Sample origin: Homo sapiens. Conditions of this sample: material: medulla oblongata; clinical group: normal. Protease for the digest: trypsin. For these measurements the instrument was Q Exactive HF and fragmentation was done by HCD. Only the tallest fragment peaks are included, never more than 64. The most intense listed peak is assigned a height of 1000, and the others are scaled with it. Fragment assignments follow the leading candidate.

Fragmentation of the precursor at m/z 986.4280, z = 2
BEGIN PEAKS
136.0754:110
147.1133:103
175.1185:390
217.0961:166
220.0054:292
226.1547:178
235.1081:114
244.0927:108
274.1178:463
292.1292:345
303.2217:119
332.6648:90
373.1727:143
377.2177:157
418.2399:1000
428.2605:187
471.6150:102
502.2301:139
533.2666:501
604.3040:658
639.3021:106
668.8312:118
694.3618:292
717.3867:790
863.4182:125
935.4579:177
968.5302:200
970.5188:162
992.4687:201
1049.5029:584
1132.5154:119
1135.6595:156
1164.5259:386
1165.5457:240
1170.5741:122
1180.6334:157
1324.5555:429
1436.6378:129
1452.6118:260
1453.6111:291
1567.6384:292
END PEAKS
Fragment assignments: 175.1185 y1+, 418.2399 y4+, 533.2666 y5+, 604.3040 y6+, 717.3867 y7+, 935.4579 y8+, 992.4687 y9+, 1049.5029 y10+, 1164.5259 y11+, 1324.5555 y12+, 1452.6118 y13+, 1567.6384 y14+, 235.1081 b2+, 292.1292 b3+, 217.0961 b2-H2O+, 274.1178 b3-H2O+, 502.2301 b5-H2O+, 244.0927 internal DQ, 373.1727 internal SGLD, 1453.6111 y13+ 13C
Proposed peptide: FSGLDQC[Carbamidomethyl]DGGW[Dioxidation]LADGSVR, probability 0.90
Modifications: carbamidomethylation on C7 and dioxidation on W11
Chemical formula: C82H122N24O31S
Error: -0.7 ppm
Intensity explained: 69%
Bond coverage: 14 of 17
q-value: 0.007
From protein: Hyaluronan and proteoglycan link protein 2 (HAPLN2, Q9GZV7)
Position in protein: 284-301
Organism: Homo sapiens
Observed mass: 1970.841 Da
Order taken from the database: F1-S2, G15-V17